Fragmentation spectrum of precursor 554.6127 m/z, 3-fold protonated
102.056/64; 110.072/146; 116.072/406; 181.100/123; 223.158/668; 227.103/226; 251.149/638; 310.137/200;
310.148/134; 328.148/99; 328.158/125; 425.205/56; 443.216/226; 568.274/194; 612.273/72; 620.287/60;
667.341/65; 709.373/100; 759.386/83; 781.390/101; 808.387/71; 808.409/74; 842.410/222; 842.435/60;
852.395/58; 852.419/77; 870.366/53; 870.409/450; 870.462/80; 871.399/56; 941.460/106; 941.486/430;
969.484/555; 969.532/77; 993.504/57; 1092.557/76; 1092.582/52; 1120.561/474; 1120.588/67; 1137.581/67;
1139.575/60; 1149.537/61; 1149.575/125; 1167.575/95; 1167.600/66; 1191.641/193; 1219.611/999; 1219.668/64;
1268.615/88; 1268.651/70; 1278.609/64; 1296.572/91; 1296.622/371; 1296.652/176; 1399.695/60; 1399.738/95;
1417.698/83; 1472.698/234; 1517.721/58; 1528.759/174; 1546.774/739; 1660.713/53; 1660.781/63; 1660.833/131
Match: HIPERAGSGSQVPTEP
Estimated probability: 90%
Modifications: none
Monoisotopic mass: 1660.8169 Da
Matched intensity: 51%
Cleavages seen: 5 of 15
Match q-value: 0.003
Source protein: Syndecan-4 (SDC4, P31431)
Residues: 88-103
Stretches of unproven order: H1-I2, P3-Q11, P13-T14
Peak annotations: y1 (116.072), y4 (443.216), b2 (251.149), b11 (1120.561), b12 (1219.611), b14 (1417.698), b14^2+ (709.373), b15 (1546.774), y2-18 (227.103), y3-18 (328.148), y4-18 (425.205), y12-18 (1167.575), y13-18 (1296.622), b14-18 (1399.695), b15-18 (1528.759), a2 (223.158), a11 (1092.557), immonium E (102.056), immonium H (110.072)

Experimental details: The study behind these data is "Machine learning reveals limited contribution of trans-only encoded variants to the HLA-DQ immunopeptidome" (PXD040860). The analysed material came from Homo sapiens. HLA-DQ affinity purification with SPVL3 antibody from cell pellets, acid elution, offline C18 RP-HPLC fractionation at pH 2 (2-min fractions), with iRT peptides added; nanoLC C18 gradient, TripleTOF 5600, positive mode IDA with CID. Recorded for this sample: run type: fraction series; strain: IHW09090; material: HLA-homozygous B lymphoblastoid cells; medium: RPMI with 15% fetal bovine serum and sodium pyruvate; extract: HLA-DQ-bound peptides (SPVL3 antibody affinity eluate); fraction: RP-HPLC fraction 16. No protease step here; the peptides were measured undigested. The instrument used was TripleTOF 5600.